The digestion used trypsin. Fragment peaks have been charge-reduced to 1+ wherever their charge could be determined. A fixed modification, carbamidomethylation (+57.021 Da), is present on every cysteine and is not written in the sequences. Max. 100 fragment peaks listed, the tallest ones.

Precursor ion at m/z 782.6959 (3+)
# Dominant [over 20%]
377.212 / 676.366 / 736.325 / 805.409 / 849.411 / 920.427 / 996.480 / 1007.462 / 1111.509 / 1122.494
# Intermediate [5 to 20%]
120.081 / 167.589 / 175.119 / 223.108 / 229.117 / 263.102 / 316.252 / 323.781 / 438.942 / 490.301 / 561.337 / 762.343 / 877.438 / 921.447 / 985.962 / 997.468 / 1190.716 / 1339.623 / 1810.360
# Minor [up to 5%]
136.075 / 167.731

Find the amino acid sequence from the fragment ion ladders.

The 3+ precursor ion, m/z 782.6959, has neutral mass 2345.066 Da.

The y-ion series, read from the C-terminus, with a start of 19.018 (water plus a proton):
y1 175.119: +156.101 = R
y3 377.212: +202.093 = a gap that could be A + M, or T + T
y4 490.301: +113.089 = L/I
y5 561.337: +71.036 = A
y6 676.366: +115.029 = D
y7 805.409: +129.043 = E
y8 920.427: +115.018 = D
y9 1007.462: +87.035 = S
y10 1122.494: +115.032 = D
Gap from the last y ion to MH+: 1223.58 = a stretch that the mass alone does not identify

Series: b; read from: N-terminus; start: a proton (1.007):
b(n) 736.325: +735.318 = a stretch that the mass alone does not identify
b(n) 849.411: +113.086 = L/I
b(n) 996.480: +147.069 = F
b(n) 1111.509: +115.029 = D
b(n) 1339.623: +228.114 = a gap that could be D + L/I, or E + V

Across the two ladders, b 1111.509 to the complement of y 1122.494: 113.08 = L/I

Sequence with mass gaps: [gap 735.318]LFDLDSDEDAL[gap 202.093]R. L = Leu or Ile.

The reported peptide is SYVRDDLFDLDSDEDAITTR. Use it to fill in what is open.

735.318 Da is SYVRDD, whose residues add up to 735.319.
202.093 Da is TT, whose residues add up to 202.095.
Total: 2345.066 Da calculated, 2345.066 Da from the precursor.

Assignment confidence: 99%
Interpreted peaks: [(1111.509, "b9"), (1007.462, "y9"), (849.411, "b7"), (1122.494, "y10"), (676.366, "y6"), (377.212, "y3"), (996.480, "b8"), (736.325, "b6"), (920.427, "y8"), (805.409, "y7"), (561.337, "y5"), (120.081, "imm. F"), (490.301, "y4"), (223.108, "a2"), (263.102, "int. FD"), (1339.623, "b11"), (229.117, "int. DL"), (175.119, "y1"), (762.343, "b13-H2O 2+"), (136.075, "imm. Y")]